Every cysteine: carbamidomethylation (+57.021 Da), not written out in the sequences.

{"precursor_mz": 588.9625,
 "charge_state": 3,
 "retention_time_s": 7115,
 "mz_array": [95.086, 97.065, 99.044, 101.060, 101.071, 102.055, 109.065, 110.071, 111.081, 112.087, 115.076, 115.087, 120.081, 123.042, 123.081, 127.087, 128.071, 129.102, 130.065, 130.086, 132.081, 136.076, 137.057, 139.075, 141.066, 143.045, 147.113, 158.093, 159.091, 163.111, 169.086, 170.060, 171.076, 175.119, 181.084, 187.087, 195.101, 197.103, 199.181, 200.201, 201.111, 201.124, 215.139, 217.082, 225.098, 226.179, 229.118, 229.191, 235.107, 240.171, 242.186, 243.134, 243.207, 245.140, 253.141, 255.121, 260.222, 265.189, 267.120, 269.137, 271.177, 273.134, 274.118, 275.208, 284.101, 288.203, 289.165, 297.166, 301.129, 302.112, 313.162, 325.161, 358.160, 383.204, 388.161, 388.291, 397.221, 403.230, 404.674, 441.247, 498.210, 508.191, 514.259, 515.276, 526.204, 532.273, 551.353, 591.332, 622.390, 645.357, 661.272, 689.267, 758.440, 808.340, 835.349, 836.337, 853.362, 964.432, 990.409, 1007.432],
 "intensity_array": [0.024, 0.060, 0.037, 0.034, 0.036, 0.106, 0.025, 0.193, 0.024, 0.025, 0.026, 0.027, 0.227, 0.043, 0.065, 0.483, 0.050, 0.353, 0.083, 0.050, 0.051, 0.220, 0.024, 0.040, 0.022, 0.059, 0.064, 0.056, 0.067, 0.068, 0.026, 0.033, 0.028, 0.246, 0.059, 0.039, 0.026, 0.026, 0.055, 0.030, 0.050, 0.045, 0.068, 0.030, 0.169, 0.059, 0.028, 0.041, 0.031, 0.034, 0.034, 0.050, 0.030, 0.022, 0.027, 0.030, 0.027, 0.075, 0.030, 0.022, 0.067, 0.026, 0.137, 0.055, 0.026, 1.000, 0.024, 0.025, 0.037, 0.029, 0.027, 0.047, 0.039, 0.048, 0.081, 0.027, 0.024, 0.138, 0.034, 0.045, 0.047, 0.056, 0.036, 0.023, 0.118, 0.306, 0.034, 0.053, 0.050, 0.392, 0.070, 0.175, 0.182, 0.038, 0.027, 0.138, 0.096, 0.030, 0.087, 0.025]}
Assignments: {"immonium E": 102.055, "immonium H": 110.071, "immonium R-NH3": 112.087, "immonium F": 120.081, "immonium Y": 136.076, "y1-NH3": 158.093, "immonium W": 159.091, "y1": 175.119, "int. SH-CO": 197.103, "int. DL-CO": 201.124, "int. IE-CO": 215.139, "int. SH": 225.098, "int. DL": 229.118, "int. IE": 243.134, "y2-NH3": 271.177, "int. HY-CO": 273.134, "a2": 274.118, "b2-H2O": 284.101, "y2": 288.203, "int. HY": 301.129, "b2": 302.112, "int. IED": 358.160, "int. SHY": 388.161, "y3": 403.230, "a4": 498.210, "b4-H2O": 508.191, "y4-H2O": 514.259, "b4": 526.204, "y4": 532.273, "y5": 645.357, "a5": 661.272, "b5": 689.267, "y6": 758.440, "a6": 808.340, "b6": 836.337, "b7-NH3": 990.409, "b7": 1007.432}
Possible peptides:
#1 DWSHYFK(carb)IIEDLR	firm, 99%
Backbone bonds with an ion: 10 of 12
Protein match: Keratin, type I cytoskeletal 18 (KRT18, P05783)
Residues: 125-137
Residues the ladder does not order: D1-W2, S3-H4

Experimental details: Species: Homo sapiens. The proteins had been digested by trypsin. MS/MS fragmentation: HCD.